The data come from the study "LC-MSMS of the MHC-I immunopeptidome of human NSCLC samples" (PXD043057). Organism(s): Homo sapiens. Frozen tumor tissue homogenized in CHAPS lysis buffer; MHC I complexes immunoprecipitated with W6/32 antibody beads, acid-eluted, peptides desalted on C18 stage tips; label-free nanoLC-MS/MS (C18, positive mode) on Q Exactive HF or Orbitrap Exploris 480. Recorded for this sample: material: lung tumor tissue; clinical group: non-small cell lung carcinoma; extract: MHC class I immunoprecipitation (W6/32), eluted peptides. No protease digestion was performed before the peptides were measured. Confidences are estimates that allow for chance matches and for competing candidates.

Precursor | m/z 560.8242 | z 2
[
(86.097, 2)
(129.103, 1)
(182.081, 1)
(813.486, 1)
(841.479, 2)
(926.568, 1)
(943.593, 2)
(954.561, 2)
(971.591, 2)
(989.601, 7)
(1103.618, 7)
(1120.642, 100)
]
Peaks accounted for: 86.097 (immonium L/I), 841.479 (b7-NH3), 943.593 (a8), 954.561 (b8-NH3), 971.591 (b8), 1120.642 (precursor)
Suggested sequence: KRVRNGFLM (possible)
Precursor neutral mass: 1119.634 Da